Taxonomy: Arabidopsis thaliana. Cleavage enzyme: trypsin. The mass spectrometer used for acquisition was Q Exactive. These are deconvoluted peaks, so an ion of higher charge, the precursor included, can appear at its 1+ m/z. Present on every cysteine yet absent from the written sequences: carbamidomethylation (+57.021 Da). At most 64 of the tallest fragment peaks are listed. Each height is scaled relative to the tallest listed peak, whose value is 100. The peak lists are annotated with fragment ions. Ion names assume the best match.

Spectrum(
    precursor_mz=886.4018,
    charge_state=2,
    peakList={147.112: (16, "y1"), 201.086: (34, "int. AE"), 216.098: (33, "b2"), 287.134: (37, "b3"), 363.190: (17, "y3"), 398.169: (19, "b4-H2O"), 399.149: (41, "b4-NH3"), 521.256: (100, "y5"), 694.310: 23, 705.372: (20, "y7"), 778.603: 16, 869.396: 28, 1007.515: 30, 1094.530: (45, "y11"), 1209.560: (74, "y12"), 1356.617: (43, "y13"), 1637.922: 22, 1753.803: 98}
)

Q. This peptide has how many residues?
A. Peptide length = 17 residues.

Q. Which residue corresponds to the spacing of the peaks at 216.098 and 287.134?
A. The observed gap, 71.036, agrees with the residue mass of alanine (A), 71.037.

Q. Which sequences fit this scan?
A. QSAEFDSSSQAISASEK (confidence 0.99)

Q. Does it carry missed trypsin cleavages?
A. No missed cleavages.

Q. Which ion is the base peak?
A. The ion y5 accounts for m/z 521.256: the last 5 residues (SASEK), charge 1+.

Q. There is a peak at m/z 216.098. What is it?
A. The peak at m/z 216.098 is the ion b2, which here means the first 2 residues (QS), charge 1+.